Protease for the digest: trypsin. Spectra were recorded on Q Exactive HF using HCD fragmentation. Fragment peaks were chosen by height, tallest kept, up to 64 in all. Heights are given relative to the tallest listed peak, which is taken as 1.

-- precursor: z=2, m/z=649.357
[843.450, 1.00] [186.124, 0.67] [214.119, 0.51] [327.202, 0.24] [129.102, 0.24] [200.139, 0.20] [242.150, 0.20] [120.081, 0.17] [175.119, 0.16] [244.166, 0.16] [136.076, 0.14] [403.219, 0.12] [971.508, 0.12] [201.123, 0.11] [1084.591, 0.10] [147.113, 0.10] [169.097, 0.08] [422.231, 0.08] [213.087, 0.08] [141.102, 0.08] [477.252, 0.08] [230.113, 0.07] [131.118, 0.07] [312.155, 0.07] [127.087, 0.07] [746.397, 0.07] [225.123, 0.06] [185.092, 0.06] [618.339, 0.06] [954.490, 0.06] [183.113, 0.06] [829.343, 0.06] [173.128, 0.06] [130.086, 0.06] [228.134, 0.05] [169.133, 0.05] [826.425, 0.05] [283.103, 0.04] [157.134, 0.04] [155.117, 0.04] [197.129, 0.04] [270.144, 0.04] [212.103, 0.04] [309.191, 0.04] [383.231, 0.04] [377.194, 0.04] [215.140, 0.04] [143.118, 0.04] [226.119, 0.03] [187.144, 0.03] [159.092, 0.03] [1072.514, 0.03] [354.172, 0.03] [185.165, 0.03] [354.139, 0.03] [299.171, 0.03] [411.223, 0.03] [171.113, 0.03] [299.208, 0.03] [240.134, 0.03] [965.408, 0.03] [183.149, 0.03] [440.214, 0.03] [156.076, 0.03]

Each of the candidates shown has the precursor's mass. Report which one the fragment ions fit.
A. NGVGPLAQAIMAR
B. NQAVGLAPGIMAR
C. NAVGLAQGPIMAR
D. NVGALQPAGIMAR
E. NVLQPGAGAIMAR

Option E, NVLQPGAGAIMAR. Matched ions (b and y): 2 for A, 2 for B, 4 for C, 7 for D and 10 for E.

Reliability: 0.99
Fragment assignments: {"y1": 175.119, "a2": 186.124, "b2": 214.119, "int. QP": 226.119, "int. LQ": 242.150, "a3": 299.208, "b3-H2O": 309.191, "b3": 327.202, "y3": 377.194, "y9(2+)": 422.231, "y6": 618.339, "y8": 746.397, "y9-NH3": 826.425, "y9": 843.450, "y10-NH3": 954.490, "y10": 971.508, "y11": 1084.591}